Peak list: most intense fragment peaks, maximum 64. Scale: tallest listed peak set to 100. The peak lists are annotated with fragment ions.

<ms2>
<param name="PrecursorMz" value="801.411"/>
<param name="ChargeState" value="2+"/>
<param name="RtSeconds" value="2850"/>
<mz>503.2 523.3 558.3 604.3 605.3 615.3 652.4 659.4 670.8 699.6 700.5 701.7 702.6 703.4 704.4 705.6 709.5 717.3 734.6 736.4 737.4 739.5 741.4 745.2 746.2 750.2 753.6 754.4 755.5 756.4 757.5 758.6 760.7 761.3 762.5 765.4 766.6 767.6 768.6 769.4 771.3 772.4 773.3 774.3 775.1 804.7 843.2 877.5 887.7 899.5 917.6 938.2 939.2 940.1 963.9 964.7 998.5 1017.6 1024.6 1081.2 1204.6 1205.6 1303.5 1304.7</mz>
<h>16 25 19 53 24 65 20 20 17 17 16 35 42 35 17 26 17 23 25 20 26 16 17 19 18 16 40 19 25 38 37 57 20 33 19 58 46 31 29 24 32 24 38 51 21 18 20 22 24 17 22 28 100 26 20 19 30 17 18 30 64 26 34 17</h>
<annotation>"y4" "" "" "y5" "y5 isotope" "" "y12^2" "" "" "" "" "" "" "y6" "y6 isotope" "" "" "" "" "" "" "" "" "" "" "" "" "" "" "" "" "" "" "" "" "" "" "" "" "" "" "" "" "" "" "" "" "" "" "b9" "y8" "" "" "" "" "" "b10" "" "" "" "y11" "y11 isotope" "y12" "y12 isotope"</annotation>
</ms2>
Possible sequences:
1. AQVVGDDLTVTNVS[Formyl]R: 0.75
2. AQVVGDDLTVT[Formyl]NVSR: 0.10
Positional isomers that this scan does not fully resolve.

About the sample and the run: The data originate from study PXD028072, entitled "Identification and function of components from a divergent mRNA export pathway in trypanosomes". The biological material was derived from Trypanosoma cruzi Dm28c. Conditions of this sample: strain: Dm28c; treatment: pull-down bait TcSub2. Protein digestion was performed with trypsin. Spectra were acquired on LTQ Orbitrap XL ETD. Expect fragment mass errors of up to 0.5 m/z.